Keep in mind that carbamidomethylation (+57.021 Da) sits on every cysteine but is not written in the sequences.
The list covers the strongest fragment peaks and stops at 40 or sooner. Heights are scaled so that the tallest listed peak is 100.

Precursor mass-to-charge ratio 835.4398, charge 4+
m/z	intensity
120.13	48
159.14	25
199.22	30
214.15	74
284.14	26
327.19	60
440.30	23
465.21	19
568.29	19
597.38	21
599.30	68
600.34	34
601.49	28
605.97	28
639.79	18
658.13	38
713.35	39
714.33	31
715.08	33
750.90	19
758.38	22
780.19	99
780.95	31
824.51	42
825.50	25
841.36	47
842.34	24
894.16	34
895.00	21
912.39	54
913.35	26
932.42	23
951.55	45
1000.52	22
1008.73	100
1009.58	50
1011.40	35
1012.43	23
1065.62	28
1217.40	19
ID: VNILQPGPGVGGHCIAVDPWFIVAQNPQQAR (prob. 0.90)
Elemental formula: C150H232N44O41S
Monoisotopic mass: 3337.7142 Da
Precursor mass error: +4.7 ppm
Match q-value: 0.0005
Residues whose order the peaks leave open: V1-N2, P6-I22, P27-R31
Labelled peaks: 120.13 -> imm. F, 159.14 -> imm. W, 214.15 -> b2, 327.19 -> b3, 440.30 -> b4, 568.29 -> b5, 599.30 -> y5, 600.34 -> y5+i, 713.35 -> y6, 841.36 -> y7, 842.34 -> y7+i, 912.39 -> y8, 913.35 -> y8+i, 932.42 -> b19-H2O^2, 1011.40 -> y9, 1012.43 -> y9+i

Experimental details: Material from Salmonella phage SPN3US was analysed. Conditions of this sample: material: cells; medium: M9CA medium with glucose. Digestion enzyme: trypsin. Instrument | Orbitrap Fusion Lumos. Fragment tolerance: 0.5 m/z.